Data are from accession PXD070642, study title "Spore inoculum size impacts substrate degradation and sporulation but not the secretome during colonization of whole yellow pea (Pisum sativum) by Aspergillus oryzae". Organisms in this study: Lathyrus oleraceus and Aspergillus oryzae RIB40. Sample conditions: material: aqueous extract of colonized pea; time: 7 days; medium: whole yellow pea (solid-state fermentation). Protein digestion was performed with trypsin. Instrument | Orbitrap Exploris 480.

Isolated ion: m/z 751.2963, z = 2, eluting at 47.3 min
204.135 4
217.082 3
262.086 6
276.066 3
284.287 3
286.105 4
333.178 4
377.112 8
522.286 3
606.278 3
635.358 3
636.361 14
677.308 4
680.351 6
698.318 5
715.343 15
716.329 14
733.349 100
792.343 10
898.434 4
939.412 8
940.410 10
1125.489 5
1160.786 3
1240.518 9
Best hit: TC[+57.0215]DWFDNTEEGK, probability 0.99
Monoisotopic mass: 1500.5827 Da
Matched intensity: 24%
Cleavages seen: 7 of 11
Organism: Aspergillus oryzae
Fragment assignments:
m/z 204.135: y(2)
m/z 262.086: b(2)
m/z 333.178: y(3)
m/z 377.112: b(3)
m/z 677.308: y(6)
m/z 792.343: y(7)
m/z 939.412: y(8)
m/z 1125.489: y(9)
m/z 1240.518: y(10)